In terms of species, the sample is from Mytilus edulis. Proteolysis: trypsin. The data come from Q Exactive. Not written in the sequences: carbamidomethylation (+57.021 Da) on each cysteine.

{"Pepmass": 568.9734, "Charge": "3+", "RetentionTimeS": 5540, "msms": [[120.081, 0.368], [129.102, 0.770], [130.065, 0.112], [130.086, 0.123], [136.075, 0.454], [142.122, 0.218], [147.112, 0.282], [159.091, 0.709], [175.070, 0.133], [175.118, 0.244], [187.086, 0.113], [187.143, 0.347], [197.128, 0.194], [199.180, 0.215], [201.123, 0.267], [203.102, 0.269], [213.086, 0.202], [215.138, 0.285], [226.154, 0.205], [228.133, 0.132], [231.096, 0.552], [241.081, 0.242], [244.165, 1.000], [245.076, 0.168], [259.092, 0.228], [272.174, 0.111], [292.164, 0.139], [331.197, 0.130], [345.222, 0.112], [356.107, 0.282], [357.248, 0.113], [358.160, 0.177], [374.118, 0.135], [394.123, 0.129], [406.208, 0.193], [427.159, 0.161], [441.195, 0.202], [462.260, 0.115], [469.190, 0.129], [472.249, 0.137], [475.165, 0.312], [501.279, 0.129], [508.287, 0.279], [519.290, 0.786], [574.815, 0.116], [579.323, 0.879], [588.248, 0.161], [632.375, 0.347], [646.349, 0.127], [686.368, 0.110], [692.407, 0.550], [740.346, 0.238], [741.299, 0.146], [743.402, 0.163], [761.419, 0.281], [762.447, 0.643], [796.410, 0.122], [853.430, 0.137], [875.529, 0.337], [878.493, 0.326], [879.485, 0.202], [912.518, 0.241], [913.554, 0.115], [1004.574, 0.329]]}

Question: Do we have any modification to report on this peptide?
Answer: No.

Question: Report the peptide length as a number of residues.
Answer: Residues: 15.

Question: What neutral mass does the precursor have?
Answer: The value is 1703.898 Da, the product of (m/z − 1.00728) and 3.

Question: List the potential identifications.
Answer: ITEEDIEIGGYKIPK [firm, 99%]

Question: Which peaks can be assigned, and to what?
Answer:
y1	147.11
y2	244.17
y3	357.25
y7	762.45
y8	875.53
y9	1004.57
y14++	796.41
b2	215.14
b5	588.25
y1-H2O	129.10
y1-NH3	130.09
y2-H2O	226.15
b2-H2O	197.13
a2	187.14
int(IGG)	228.13
int(EED-H2O)	356.11
int(EDI)	358.16
int(EED)	374.12
int(GGYK)	406.21
int(TEED)	475.17
Y immonium	136.08

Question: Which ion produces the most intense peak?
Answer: The peak at m/z 244.165 belongs to y2, i.e. the last 2 residues (PK), charge 1+.